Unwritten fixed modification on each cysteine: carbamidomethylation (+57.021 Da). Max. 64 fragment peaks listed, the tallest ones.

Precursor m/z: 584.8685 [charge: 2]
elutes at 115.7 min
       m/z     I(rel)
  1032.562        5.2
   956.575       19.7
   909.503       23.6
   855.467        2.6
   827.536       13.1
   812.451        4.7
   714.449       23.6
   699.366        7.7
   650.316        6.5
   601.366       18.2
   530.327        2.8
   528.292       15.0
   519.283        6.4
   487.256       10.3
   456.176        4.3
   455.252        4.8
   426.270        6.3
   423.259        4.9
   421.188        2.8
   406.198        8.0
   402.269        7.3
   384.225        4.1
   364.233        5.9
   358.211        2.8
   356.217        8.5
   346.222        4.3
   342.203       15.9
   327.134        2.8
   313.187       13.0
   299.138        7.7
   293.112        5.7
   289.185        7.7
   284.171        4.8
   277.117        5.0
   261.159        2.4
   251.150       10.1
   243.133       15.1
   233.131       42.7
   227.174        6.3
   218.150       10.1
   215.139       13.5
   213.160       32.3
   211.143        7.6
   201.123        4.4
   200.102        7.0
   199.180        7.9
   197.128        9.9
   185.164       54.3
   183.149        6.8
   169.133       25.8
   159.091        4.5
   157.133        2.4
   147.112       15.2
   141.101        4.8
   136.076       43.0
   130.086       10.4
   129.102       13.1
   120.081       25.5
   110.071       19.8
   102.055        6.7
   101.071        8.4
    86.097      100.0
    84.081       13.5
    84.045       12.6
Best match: VLEILAQIAAK 99%
Modified residues: none; Chemical formula: C54H97N13O15; Precursor error: -0.2 ppm; Explained intensity: 57%; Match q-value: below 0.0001; Protein's organism: Mytilus edulis
Labelled peaks:
immonium L/I 86.097
a2 185.164
b2 213.160
y7 714.449
y9 956.575
y6 601.366
b3 342.203
y1 147.112
internal LE 243.133
immonium K-NH3 84.081
internal LE-CO 215.139
y1-H2O 129.102
y8 827.536
internal LAQ 313.187
immonium E-H2O 84.045
y1-NH3 130.086
y2 218.150
internal LEI 356.217
immonium Q 101.071
internal IL-CO 199.180
y3 289.185
y4 402.269
internal AQ 200.102
immonium E 102.055
internal IL 227.174
internal ILAQ 426.270
y2-NH3 201.123
internal AQIA 384.225
y5 530.327

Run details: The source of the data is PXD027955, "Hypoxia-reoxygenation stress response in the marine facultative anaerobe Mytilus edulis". Sample: Mytilus edulis. Conditions of this sample: material: digestive gland mitochondria; extract: phosphoprotein enrichment; treatment: normoxic control. The digestion used trypsin. The mass spectrometer was Q Exactive.